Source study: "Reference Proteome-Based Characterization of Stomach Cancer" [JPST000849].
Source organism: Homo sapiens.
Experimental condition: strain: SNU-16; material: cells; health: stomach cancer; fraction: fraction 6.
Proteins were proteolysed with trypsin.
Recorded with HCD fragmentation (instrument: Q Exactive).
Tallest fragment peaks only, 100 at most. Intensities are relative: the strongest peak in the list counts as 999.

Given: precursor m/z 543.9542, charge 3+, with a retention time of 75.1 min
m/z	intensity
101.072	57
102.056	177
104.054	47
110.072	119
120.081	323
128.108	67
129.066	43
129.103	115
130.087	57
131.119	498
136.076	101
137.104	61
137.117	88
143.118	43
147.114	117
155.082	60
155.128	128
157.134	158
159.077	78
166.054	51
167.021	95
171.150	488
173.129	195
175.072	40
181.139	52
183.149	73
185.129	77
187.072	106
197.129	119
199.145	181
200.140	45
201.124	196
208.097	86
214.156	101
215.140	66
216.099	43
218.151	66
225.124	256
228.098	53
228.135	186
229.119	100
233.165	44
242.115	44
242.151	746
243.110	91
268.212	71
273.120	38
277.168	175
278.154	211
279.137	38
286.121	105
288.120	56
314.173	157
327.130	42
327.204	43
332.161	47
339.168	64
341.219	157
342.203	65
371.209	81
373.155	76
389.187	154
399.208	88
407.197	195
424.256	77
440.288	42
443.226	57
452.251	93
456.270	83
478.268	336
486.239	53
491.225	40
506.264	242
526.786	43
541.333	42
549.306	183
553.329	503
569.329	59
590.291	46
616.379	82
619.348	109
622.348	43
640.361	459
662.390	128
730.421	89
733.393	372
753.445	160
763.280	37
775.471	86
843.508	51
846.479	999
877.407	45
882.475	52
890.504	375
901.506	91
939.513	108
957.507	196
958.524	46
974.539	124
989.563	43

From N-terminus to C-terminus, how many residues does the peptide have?
16 residues long.

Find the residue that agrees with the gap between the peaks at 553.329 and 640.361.
The separation is 87.032, consistent with serine (S) at residue mass 87.032.

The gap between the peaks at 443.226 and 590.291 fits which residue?
The spacing of 147.065 matches phenylalanine (F), whose residue mass is 147.068.

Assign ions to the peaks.
155.128 is y(1)+ +K(+8), 268.212 is y(2)+ +I, 553.329 is y(5)+ +PGM, 277.168 is y(5)++, 640.361 is y(6)+ +S, 753.445 is y(7)+ +I, 939.513 is y(9)+ +GE, 201.124 is b(2)+ +VT, 443.226 is b(5)+ +NGA, 590.291 is b(6)+ +F, 877.407 is b(9)+ +TGE, 137.117 is y(1)-H2O+, 622.348 is y(6)-H2O+, 173.129 is a(2)+, 242.115 is internal SPG, 243.110 is internal NGA, 273.120 is internal TNG, 286.121 is internal PGM, 288.120 is internal TGE, 373.155 is internal SPGM, 399.208 is internal PGMI, 102.056 is Imm-E, 104.054 is Imm-M, 120.081 is Imm-F

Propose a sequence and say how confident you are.
* VTNGAFTGEISPGMIK(+8) (99%)

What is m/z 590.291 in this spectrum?
Assignment for m/z 590.291: b(6)+, i.e. the first 6 residues (VTNGAF), charge 1+.

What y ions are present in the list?
y1, y2, y5, y6, y7 and y9.